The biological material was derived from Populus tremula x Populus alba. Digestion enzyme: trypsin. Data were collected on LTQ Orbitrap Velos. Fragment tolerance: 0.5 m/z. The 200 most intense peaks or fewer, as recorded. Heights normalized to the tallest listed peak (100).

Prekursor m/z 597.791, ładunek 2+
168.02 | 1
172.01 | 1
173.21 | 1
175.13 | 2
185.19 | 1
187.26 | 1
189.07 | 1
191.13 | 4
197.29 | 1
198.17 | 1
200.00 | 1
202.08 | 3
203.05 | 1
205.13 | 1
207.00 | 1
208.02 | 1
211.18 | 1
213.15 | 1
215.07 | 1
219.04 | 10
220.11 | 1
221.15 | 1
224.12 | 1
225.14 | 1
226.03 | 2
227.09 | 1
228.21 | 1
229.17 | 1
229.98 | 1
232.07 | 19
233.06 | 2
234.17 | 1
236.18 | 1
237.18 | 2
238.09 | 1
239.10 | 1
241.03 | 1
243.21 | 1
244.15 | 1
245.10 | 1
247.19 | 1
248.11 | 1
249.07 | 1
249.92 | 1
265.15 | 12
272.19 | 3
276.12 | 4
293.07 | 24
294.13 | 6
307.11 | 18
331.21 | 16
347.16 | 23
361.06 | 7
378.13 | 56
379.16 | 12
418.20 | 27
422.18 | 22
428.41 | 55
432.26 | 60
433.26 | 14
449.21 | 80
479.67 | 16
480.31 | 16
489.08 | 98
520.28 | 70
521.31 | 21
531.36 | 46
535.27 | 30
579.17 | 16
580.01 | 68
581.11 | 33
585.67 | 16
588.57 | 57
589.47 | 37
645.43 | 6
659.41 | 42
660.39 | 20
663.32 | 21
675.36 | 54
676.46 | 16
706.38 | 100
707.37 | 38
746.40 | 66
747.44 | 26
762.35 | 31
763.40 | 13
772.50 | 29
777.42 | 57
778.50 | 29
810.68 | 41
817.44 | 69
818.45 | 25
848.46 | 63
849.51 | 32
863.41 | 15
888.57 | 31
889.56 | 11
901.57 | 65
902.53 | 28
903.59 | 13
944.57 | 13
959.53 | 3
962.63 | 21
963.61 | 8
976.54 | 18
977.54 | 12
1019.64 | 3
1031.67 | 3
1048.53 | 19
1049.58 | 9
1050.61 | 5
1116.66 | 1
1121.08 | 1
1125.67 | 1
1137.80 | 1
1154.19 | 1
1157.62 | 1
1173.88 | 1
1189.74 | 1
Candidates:
1. AFQAAWAAAC[+57.0215]K: almost certain, 99%
Mods: carbamidomethylation on C10; Formula: C54H79N15O14S; Monoisotopic mass: 1193.5652 Da; Backbone bonds with an ion: 9 of 10
Fragment ions: 191.13 -> a2; 202.08 -> b2-NH3; 219.04 -> b2; 307.11 -> y2; 347.16 -> b3; 361.06 -> y3-NH3; 378.13 -> y3; 379.16 -> y3 M+1; 418.20 -> b4; 432.26 -> y4-NH3; 433.26 -> y4-NH3 M+1; 449.21 -> y4; 489.08 -> y9++; 520.28 -> y5; 521.31 -> y5 M+1; 588.57 -> precursor-H2O++; 675.36 -> b6; 676.46 -> b6 M+1; 706.38 -> y6; 707.37 -> y6 M+1; 746.40 -> b7; 747.44 -> b7 M+1; 777.42 -> y7; 778.50 -> y7 M+1; 817.44 -> b8; 818.45 -> b8 M+1; 848.46 -> y8; 849.51 -> y8 M+1; 888.57 -> b9; 889.56 -> b9 M+1; 959.53 -> y9-NH3; 976.54 -> y9; 977.54 -> y9 M+1; 1031.67 -> b10-NH3; 1048.53 -> b10; 1049.58 -> b10 M+1